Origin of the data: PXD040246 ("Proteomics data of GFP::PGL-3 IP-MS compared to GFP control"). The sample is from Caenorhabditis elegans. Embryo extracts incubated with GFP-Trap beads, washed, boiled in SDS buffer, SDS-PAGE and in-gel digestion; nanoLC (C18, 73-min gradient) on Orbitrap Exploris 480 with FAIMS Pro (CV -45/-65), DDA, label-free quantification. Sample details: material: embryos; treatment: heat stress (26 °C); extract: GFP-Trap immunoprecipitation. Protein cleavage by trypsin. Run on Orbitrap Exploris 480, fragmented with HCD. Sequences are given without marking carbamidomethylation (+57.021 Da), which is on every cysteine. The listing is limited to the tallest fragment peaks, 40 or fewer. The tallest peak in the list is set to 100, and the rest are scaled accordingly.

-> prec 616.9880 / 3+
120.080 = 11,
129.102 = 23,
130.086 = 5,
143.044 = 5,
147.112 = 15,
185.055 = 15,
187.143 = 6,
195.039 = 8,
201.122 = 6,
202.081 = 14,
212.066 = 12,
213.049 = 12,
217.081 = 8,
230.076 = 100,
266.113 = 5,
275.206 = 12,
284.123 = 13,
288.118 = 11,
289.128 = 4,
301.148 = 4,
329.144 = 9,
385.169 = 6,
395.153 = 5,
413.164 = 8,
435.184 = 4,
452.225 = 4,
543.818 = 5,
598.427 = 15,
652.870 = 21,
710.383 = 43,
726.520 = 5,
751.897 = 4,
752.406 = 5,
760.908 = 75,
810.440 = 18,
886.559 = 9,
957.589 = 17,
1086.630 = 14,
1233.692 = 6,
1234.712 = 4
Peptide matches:
* DNVTDAFEACKPLLKK	99%
Modifications: only the fixed ones
Chemical formula: C81H133N21O26S
Calculated monoisotopic mass: 1847.9451 Da
Protein: Guanyl-specific ribonuclease pgl-3 (pgl-3, G5EBV6)
Taxon: Caenorhabditis elegans
Observed mass: 1847.942 Da
Fragment assignments: imm. F = 120.08; y1-H2O = 129.10; y1-NH3 = 130.09; y1 = 147.11; VT internal = 201.12; a2 = 202.08; b2-H2O = 212.07; b2-NH3 = 213.05; TD internal = 217.08; b2 = 230.08; y2 = 275.21; TDA internal = 288.12; a3 = 301.15; b3 = 329.14; b4-NH3 = 413.16; TDAF internal = 435.18; y9++ = 543.82; y5 = 598.43; y11++ = 652.87; y12++ = 710.38; y6 = 726.52; y13-H2O++ = 751.90; y13++ = 760.91; y14++ = 810.44; y8 = 957.59; y9 = 1086.63; y10 = 1233.69